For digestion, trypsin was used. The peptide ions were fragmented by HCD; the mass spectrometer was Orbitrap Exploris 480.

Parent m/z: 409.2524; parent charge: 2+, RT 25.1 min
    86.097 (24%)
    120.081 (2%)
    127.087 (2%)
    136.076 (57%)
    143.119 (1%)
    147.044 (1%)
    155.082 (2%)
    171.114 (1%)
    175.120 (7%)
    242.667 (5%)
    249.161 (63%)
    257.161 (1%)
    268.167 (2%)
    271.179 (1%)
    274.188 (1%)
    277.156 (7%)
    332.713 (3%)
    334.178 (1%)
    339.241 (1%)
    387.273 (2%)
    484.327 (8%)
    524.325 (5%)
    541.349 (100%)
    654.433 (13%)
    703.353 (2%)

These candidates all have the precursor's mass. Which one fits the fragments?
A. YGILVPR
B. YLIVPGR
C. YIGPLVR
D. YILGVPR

C, YIGPLVR.

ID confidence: firm
Fragment annotation:
mz,ion
541.35,y5
249.16,a2
136.08,imm(Y)
86.10,imm(L/I)
654.43,y6
484.33,y4
277.16,b2
175.12,y1
242.67,y4 2+
524.33,y5-NH3
387.27,y3
268.17,internal-IGP
155.08,internal-GP
127.09,internal-GP-CO
271.18,y5 2+
257.16,y2-NH3
274.19,y2
334.18,b3
171.11,internal-IG
143.12,internal-IG-CO